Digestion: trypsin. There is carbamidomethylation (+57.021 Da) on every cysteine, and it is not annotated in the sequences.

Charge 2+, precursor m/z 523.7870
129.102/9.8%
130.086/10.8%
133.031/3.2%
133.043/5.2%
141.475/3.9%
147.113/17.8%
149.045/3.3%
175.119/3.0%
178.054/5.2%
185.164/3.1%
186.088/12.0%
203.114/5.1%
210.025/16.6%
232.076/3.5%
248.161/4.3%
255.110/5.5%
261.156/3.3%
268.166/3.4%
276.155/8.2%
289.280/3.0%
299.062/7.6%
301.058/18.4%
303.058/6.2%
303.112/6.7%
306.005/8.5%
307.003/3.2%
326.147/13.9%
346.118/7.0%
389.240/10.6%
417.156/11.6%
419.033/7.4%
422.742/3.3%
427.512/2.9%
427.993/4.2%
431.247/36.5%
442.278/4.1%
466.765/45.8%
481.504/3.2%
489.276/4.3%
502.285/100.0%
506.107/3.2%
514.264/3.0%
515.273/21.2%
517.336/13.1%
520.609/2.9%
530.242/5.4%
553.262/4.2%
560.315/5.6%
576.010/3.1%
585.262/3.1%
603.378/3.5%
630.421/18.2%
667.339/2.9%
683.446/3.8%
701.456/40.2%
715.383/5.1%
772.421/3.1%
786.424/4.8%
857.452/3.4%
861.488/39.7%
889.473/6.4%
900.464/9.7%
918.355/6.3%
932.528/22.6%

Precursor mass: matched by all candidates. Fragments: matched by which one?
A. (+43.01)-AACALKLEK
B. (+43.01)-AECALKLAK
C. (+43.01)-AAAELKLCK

Chosen: A ((+43.01)-AACALKLEK).

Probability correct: 0.85
Peak labels: 129.102: y1-18; 130.086: y1-17; 133.043: imm(C(cam)); 147.113: y1; 186.088: b2; 232.076: internal AC; 276.155: y2; 303.112: internal ACA; 346.118: b3; 389.240: y3; 417.156: b4; 431.247: y7^2+; 466.765: y8^2+; 515.273: precursor-17^2+; 517.336: y4; 530.242: b5; 630.421: y5; 683.446: y6-18; 701.456: y6; 861.488: y7; 900.464: b8; 932.528: y8